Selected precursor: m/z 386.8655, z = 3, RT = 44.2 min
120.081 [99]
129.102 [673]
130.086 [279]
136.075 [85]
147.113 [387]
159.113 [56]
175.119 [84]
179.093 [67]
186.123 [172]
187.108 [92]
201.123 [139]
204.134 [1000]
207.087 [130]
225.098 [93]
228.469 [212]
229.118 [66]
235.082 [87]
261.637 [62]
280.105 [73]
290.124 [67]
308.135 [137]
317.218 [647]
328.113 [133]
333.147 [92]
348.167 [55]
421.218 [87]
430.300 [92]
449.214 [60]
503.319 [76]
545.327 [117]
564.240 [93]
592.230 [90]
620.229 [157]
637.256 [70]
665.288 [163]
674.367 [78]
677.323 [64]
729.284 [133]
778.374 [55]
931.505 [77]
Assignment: M[Oxidation]SHLEDILGK
Posterior probability: 99%
Modified residues: oxidation on M1; Bonds covered: 6 of 9; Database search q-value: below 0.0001; Protein's organism: Homo sapiens; Order not shown by the fragments: M1-L4
Peaks accounted for:
129.102  y1-H2O
130.086  y1-NH3
147.113  y1
159.113  y3²⁺
186.123  y2-H2O
187.108  y2-NH3
201.123  DI-CO internal
204.134  y2
207.087  SH-H2O internal
225.098  SH internal
229.118  DI internal
308.135  b3-CH4SO
317.218  y3
421.218  b4-CH4SO
430.300  y4
545.327  y5
665.288  b6-CH4SO
674.367  y6
729.284  b6
778.374  b7-CH4SO

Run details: Derived from Homo sapiens. Recorded for this sample: strain: HEK-293T; material: nuclear extract; extract: mNeonGreen-Trap immunoprecipitation. Protein digestion was performed with trypsin. These are HCD spectra acquired on Orbitrap Exploris 480.